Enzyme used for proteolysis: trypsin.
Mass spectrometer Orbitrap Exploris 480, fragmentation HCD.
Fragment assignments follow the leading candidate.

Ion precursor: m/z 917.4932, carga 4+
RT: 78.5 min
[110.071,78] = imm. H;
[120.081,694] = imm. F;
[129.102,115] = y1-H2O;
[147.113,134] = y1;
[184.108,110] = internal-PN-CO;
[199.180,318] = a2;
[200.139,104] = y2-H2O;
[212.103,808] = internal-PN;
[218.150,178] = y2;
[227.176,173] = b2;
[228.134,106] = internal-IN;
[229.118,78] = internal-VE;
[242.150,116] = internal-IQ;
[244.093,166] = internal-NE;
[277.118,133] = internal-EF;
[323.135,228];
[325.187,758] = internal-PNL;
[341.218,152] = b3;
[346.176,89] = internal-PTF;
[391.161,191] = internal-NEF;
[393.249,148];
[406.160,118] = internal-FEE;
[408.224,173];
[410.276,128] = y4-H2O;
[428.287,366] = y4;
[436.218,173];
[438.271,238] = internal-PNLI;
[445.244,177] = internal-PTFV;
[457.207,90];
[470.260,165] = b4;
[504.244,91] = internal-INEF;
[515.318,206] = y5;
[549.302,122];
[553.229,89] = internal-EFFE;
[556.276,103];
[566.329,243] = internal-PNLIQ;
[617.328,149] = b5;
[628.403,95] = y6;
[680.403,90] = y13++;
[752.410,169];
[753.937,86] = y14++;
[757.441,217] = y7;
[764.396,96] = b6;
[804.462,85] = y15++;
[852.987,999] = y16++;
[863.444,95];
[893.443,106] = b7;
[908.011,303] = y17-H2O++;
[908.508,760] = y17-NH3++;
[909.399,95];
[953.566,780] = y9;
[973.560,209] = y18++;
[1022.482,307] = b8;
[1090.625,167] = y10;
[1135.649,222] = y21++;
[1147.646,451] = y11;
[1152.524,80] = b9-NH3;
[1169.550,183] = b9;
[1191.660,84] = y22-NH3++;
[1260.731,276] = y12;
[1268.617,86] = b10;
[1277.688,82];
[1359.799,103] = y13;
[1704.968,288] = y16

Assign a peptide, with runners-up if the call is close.
  IINEFFEEFVEPNLIQPTFVIGHPVEISPLAK, 0.99

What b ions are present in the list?
b2, b3, b4, b5, b6, b7, b8, b9 and b10.

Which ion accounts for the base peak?
That peak, m/z 852.987, is y16++: the last 16 residues (PTFVIGHPVEISPLAK), charge 2+.

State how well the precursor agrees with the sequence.
The error is +1.4 ppm relative to the theoretical m/z of 917.4919.

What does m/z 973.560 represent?
The peak at m/z 973.560 comes from y18++, that is, the last 18 residues (IQPTFVIGHPVEISPLAK), charge 2+.